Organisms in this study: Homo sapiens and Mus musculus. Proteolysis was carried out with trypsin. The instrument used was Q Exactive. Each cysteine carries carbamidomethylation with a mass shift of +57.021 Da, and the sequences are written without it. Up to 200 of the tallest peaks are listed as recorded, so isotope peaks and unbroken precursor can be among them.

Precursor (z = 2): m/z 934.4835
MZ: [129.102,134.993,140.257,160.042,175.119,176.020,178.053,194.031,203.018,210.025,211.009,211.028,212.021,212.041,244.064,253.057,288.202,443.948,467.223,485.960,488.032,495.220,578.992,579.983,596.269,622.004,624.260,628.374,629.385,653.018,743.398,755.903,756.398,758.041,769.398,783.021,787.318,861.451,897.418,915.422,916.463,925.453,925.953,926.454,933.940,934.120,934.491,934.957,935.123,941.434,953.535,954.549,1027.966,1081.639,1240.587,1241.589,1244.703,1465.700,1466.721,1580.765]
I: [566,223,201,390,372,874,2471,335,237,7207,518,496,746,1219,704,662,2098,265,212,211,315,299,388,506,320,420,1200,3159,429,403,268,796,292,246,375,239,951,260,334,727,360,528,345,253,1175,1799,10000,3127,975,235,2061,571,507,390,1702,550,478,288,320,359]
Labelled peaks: y1 +R at 175.119, y2 +I at 288.202, y5 +PKD at 628.374, y6 +D at 743.398, y8 +PL at 953.535, y9 +K at 1081.639, y10 +Y at 1244.703, y12^2 +HE at 755.903, b4 at 495.220, b5 +E at 624.260, b6 +Y at 787.318, b7 +K at 915.422, b10 +PLD at 1240.587, b13 +PKD at 1580.765, b7-18 at 897.418, a4 at 467.223, a5 at 596.269, b10 isotope at 1241.589
Best match: LEDHEYKPLDPKDIR, 0.99
PTMs: none | Chemical formula: C83H130N22O27 | Monoisotopic mass: 1866.9476 Da | Precursor mass error: +2.6 ppm | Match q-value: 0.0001 | Neutral mass: 1866.952 Da | Residues whose order the peaks leave open: L1-D3, P8-L9, P11-D13